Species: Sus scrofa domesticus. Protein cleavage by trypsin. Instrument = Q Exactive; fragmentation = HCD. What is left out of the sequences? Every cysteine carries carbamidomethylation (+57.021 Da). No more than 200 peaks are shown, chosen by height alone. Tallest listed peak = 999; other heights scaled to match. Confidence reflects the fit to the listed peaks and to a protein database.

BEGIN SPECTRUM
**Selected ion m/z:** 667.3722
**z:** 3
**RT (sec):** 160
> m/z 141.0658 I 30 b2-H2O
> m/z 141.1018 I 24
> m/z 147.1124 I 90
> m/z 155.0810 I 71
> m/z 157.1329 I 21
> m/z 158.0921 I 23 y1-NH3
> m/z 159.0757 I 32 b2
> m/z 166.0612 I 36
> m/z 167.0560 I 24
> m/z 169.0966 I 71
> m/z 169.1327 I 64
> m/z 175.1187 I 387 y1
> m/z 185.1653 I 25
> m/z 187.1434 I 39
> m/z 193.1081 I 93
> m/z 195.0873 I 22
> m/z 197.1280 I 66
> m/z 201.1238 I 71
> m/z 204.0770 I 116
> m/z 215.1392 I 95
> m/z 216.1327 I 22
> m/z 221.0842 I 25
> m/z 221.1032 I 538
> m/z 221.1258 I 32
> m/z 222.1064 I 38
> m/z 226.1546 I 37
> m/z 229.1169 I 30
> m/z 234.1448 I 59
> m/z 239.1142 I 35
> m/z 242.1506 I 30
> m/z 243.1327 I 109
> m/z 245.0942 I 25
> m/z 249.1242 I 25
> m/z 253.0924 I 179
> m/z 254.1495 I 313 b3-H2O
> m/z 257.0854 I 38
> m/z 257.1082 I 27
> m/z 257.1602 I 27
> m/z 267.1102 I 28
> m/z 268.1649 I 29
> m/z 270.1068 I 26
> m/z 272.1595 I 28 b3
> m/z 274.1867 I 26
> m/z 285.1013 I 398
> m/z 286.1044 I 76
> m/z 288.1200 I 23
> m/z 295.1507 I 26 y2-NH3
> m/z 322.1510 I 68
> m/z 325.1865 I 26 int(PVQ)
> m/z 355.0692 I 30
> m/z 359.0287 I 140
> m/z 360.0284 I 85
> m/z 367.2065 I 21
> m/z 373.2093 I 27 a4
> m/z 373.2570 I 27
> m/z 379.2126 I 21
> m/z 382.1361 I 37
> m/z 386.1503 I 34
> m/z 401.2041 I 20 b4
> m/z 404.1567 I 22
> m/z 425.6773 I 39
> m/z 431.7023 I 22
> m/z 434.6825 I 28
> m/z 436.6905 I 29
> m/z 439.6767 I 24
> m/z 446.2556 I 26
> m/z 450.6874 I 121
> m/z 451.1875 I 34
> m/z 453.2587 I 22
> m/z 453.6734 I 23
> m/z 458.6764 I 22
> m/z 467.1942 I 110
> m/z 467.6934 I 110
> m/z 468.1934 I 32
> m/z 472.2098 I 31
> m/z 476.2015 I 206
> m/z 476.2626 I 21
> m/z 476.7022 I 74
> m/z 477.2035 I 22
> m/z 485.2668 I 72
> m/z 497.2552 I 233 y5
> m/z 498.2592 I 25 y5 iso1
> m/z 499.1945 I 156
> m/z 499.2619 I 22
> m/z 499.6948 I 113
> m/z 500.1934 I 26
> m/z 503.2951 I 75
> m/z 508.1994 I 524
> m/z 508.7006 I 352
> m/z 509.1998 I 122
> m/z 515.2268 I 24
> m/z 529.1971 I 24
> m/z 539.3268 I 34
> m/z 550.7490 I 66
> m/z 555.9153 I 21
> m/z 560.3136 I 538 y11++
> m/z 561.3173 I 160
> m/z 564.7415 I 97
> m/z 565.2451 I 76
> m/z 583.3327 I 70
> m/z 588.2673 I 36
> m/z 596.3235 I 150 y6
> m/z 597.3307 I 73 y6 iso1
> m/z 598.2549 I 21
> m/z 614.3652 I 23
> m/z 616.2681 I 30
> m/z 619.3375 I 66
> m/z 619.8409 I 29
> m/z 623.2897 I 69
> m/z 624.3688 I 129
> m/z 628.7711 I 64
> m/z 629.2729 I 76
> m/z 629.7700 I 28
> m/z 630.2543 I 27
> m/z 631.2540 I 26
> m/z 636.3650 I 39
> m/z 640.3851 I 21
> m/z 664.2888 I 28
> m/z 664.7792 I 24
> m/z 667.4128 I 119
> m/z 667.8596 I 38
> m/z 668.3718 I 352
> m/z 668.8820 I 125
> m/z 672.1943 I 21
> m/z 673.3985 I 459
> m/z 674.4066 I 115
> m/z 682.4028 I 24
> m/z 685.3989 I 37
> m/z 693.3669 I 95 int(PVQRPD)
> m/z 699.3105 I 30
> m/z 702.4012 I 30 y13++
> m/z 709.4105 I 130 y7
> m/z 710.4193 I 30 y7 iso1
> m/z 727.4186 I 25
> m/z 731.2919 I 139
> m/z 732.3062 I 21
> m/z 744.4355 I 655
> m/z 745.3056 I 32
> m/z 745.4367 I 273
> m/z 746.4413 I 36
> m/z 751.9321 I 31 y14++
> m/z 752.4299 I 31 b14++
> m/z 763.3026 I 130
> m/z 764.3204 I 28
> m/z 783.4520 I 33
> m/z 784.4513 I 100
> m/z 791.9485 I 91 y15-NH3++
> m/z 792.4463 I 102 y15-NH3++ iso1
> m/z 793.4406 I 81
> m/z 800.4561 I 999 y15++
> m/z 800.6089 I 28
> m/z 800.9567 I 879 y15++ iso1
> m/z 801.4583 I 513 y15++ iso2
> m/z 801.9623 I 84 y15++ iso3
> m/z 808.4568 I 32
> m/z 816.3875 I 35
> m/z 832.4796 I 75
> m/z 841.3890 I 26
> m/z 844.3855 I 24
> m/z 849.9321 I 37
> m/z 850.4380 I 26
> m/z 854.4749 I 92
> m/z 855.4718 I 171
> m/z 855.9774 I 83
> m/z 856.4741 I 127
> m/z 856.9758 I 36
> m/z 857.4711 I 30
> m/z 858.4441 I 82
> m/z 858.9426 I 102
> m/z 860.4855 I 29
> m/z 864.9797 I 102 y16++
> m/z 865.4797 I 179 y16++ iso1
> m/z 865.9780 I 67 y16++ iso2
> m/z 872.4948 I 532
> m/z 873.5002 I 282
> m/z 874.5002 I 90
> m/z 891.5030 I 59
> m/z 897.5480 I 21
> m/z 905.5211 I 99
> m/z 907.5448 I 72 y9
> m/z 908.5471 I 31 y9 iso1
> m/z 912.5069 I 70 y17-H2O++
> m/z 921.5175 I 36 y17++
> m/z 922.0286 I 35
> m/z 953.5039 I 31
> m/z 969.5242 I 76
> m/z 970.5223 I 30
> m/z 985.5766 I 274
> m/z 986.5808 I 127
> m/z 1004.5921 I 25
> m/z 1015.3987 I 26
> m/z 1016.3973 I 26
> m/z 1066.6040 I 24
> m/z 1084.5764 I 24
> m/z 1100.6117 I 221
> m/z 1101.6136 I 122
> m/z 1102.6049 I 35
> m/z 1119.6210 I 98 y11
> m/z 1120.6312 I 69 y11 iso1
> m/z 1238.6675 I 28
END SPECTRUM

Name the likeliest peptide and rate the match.
GTLEPVQRPDVVLVGAGHR (confidence 0.99)
Apparently also in the isolation window: M(ox)HTTFEHDIQALGTQVR, 3+, precursor 667.33. Ions: y2 274.1867, b2 285.1013, b3 386.1503, y4 503.2951, y6 673.3985, y7 744.4355, b6 763.3026, y8 872.4948, y9 985.5766